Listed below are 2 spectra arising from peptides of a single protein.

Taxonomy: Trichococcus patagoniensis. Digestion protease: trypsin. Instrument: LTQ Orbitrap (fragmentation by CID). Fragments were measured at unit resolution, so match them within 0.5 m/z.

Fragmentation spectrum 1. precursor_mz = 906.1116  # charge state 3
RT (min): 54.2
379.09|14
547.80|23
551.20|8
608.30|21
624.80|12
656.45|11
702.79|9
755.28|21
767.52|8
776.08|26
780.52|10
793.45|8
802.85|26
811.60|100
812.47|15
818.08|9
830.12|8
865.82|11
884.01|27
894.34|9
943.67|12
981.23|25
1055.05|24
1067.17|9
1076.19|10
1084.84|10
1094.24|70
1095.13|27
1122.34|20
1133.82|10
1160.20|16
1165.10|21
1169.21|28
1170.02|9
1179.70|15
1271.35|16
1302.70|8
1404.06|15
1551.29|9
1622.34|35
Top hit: SLEGNEEALKDAFFAPLEFGTAGM(ox)R
Match probability: 99%
Runners-up: none found
Annotation: {"811.60": "b15^2", "1094.24": "y10", "1622.34": "b15", "1169.21": "b22^2 or b11-17", "1095.13": "y10+i", "884.01": "y8", "776.08": "b14^2", "802.85": "b15-18^2", "981.23": "b18^2", "1055.05": "b19^2", "547.80": "y10^2", "755.28": "y7", "608.30": "y6", "1271.35": "b24^2", "379.09": "y3", "943.67": "y17^2", "1133.82": "b21^2", "702.79": "b13^2", "830.12": "b8", "551.20": "y5"}

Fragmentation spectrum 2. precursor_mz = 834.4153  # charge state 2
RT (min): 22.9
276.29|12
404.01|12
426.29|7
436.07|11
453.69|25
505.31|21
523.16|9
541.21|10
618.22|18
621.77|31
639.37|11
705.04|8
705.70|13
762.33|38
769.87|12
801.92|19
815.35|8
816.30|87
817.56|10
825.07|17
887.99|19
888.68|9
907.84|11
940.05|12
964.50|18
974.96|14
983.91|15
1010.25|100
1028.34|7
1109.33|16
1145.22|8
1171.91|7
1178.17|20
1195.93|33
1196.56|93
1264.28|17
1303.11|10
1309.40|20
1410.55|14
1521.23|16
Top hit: EQTISVTM(ox)SGITGAEK
Match probability: 99%
Runners-up: none found
Annotation: {"1010.25": "y10", "1196.56": "y12", "762.33": "y8", "505.31": "y5", "1309.40": "y13", "618.22": "y6", "825.07": "p-18^2", "1264.28": "b12", "1109.33": "y11", "1410.55": "y14", "705.70": "y14^2", "404.01": "y4", "769.87": "y15^2", "541.21": "b5-18", "1145.22": "b11-18"}

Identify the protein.
Phosphoglucomutase (C8U37_106131, A0A2T5IMG8).

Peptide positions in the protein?
SLEGNEEALKDAFFAPLEFGTAGMR (26-50), EQTISVTMSGITGAEK (458-473).

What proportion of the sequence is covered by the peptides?
covered=41; length=575 residues; coverage=7%